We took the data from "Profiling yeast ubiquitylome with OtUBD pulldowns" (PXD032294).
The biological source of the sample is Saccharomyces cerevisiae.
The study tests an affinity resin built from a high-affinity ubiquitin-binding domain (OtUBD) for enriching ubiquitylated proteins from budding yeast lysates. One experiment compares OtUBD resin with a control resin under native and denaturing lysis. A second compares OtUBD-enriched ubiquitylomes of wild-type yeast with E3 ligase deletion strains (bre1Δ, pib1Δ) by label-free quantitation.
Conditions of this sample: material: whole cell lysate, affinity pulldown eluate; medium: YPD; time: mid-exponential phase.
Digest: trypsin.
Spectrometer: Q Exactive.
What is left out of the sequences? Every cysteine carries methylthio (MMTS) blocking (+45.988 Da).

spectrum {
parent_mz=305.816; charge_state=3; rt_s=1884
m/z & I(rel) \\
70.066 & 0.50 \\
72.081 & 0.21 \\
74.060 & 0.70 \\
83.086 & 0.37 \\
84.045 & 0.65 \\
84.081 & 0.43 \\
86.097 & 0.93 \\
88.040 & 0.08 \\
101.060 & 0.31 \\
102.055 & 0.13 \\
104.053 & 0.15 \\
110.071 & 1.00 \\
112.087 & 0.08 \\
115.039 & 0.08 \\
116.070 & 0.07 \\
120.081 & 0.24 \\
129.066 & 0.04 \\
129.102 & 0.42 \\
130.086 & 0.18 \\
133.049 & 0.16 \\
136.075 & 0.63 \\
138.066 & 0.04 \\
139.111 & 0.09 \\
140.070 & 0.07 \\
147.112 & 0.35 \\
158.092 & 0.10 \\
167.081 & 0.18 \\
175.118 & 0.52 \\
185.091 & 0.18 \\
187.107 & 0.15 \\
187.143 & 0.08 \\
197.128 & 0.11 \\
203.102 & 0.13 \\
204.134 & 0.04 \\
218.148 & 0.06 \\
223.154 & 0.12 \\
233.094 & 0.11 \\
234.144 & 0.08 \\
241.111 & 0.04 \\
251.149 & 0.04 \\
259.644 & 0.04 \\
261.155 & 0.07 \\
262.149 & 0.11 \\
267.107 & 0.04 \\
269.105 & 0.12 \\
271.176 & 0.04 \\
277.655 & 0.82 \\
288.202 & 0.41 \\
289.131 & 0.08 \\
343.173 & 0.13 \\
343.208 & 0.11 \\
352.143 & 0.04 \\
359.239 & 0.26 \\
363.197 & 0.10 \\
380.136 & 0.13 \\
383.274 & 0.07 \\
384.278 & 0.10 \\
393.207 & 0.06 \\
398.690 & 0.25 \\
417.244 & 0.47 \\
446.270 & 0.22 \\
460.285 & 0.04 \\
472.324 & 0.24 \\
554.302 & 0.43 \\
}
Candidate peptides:
1) TEMHELR (99%)
Modified residues: none
Monoisotopic mass: 914.4280 Da
Share of listed intensity explained: 50%
Bond coverage: 5 of 6
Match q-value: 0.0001
Source protein: UBX domain-containing protein 2 (UBX2, Q04228)
Protein positions: 360-366
Peaks accounted for: 110.071 [Imm-H] | 86.097 [Imm-L/I] | 277.655 [y4²⁺] | 74.060 [a1] | 84.045 [Imm-E-H2O] | 175.118 [y1] | 417.244 [y3] | 554.302 [y4] | 288.202 [y2] | 398.690 [y6-H2O²⁺] | 104.053 [Imm-M] | 203.102 [a2] | 102.055 [Imm-E] | 343.173 [y5²⁺] | 269.105 [internal MH] | 158.092 [y1-NH3] | 112.087 [Imm-R-NH3] | 271.176 [y2-NH3] | 241.111 [internal MH-CO] | 267.107 [internal HE]